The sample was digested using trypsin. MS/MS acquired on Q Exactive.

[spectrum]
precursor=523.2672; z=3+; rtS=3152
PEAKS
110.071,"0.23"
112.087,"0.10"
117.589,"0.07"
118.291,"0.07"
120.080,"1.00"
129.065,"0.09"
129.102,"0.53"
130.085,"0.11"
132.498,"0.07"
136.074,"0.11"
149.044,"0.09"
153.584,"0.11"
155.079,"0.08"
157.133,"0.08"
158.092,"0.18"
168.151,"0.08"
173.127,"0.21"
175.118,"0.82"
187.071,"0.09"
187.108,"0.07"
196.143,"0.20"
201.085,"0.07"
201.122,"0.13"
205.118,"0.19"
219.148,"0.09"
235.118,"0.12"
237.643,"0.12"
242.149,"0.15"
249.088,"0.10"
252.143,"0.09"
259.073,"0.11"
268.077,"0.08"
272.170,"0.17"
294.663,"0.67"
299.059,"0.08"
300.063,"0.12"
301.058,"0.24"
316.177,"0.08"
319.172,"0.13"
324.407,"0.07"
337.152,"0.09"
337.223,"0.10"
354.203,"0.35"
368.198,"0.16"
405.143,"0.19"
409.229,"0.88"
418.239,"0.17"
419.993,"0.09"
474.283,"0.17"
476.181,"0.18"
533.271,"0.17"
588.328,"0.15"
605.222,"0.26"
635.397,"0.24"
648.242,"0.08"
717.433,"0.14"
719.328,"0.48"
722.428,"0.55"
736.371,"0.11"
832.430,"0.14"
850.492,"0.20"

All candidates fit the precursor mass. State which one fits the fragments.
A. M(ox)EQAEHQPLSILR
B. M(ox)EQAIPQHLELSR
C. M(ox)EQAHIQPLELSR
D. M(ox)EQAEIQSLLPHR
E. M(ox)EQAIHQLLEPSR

D

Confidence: 0.99
Interpreted peaks:
175.118	y(1)
409.229	y(3)
205.118	y(3)++
635.397	y(5)
722.428	y(6)
850.492	y(7)
405.143	b(3)
476.181	b(4)
605.222	b(5)
158.092	y(1)-NH3
259.073	b(2)-H2O
249.088	a(2)
110.071	immonium H
112.087	immonium R-NH3